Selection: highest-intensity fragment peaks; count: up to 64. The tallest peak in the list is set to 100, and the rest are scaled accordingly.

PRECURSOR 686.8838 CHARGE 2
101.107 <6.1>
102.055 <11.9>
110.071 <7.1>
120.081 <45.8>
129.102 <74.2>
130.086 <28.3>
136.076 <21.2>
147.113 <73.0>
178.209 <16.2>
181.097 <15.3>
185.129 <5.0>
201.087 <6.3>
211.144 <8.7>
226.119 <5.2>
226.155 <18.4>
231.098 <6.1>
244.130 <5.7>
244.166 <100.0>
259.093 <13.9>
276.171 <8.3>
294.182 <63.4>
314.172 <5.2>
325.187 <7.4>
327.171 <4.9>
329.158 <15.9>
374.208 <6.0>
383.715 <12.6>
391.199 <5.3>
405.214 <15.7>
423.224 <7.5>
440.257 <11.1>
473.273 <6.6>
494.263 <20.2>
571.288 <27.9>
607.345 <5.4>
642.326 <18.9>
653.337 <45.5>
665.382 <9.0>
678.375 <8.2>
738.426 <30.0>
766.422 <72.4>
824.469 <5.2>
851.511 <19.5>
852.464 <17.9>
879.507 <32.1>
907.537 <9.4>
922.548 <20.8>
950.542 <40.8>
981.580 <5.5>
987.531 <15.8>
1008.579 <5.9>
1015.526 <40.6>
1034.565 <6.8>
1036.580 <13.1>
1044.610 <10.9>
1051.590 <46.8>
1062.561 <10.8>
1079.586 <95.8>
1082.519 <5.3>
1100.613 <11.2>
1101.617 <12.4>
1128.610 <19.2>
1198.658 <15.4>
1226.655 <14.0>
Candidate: (ac)-ERPLN(deam)IIAEFK
ID confidence: highly likely, 90%
Molecular formula: C63H101N15O19; Calculated mass: 1371.7398 Da; Precursor mass error: +9.6 ppm; Share of listed intensity explained: 64%; Bonds covered: 6 of 10; Order not fixed by the main ion series: E1-N5
Labelled peaks: 1079.586: b9 | 129.102: y1-18 | 147.113: y1 | 766.422: b6 | 294.182: y2 | 1051.590: a9 | 120.081: imm F | 653.337: b5 | 950.542: b8 | 879.507: b7 | 738.426: a6 | 130.086: y1-17 | 922.548: a8 | 494.263: y4 | 851.511: a7 | 405.214: y3-18 | 1198.658: a10 | 1226.655: b10 | 383.715: b6^2 | 102.055: imm E | 440.257: b7^2 | 1062.561: b9-17 | 211.144: PL internal | 276.171: y2-18 | 678.375: prec-17^2 | 423.224: y3 | 201.087: AE internal | 101.107: imm K | 607.345: y5 | 314.172: IAE internal | 185.129: IA internal | 327.171: b5^2

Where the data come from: Sample organism: Borreliella burgdorferi. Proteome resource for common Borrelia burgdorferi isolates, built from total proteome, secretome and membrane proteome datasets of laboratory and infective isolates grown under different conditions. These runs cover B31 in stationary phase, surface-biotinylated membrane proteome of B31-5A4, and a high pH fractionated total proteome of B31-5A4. Conditions of this sample: run type: fraction series; strain: B31-5A4; extract: total proteome, high pH reversed-phase fractionation; fraction: fraction 3.